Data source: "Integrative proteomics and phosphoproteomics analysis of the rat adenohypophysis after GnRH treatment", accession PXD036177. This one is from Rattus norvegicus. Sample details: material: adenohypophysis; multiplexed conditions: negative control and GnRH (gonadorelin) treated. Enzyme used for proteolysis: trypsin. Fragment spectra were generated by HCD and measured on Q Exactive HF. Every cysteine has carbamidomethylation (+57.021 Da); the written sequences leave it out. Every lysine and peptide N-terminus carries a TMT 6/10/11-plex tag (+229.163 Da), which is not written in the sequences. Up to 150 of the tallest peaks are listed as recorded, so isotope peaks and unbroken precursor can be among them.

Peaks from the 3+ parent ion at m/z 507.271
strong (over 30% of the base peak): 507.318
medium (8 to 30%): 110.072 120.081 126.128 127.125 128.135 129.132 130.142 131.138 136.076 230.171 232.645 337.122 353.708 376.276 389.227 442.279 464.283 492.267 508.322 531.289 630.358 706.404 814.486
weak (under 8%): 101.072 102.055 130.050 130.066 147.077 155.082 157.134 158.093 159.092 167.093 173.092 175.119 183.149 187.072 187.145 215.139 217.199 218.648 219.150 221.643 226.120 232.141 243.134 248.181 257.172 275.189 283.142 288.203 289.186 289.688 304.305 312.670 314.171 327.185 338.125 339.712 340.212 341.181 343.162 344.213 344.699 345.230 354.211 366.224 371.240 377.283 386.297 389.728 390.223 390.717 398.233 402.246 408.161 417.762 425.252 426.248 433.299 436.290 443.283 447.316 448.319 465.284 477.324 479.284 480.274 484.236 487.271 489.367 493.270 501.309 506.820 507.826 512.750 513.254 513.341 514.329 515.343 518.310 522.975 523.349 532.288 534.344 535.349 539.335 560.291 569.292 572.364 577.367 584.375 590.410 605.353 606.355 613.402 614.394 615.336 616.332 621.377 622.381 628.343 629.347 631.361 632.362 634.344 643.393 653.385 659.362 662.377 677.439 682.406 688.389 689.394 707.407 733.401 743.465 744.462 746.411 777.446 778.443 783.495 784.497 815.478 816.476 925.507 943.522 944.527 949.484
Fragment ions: y1+ +R at 175.119 | y2+ +G at 232.141 | y4+ +PL at 442.279 | y4++ at 221.643 | y6+ +GE at 628.343 | b2+ +FD at 492.267 | b3+ +I at 605.353 | b4+ +T at 706.404 | b7+ +ADG at 949.484 | y1-NH3+ at 158.093 | y4-NH3+ at 425.252 | b4-H2O+ at 688.389 | imm E at 102.055 | imm F at 120.081 | tag ion at 230.171 | reporter at 126.128 | reporter at 127.125 | reporter at 128.135 | reporter at 129.132 | reporter at 130.142 | reporter at 131.138 | y4+ isotope at 443.283 | b2+ isotope at 493.270 | b3+ isotope at 606.355 | y6+ isotope at 629.347 | b4-H2O+ isotope at 689.394 | b4+ isotope at 707.407
Proposed sequence: FDITADGEPLGR (prob. 99%)
Formula: C64[13C]4H107N16[15N]O22; Share of listed intensity explained: 24%; Measured neutral mass: 1518.791 Da; Cleavage: one end was not made by the enzyme; Order not fixed by the main ion series: F1-D2, A5-D6, P9-L10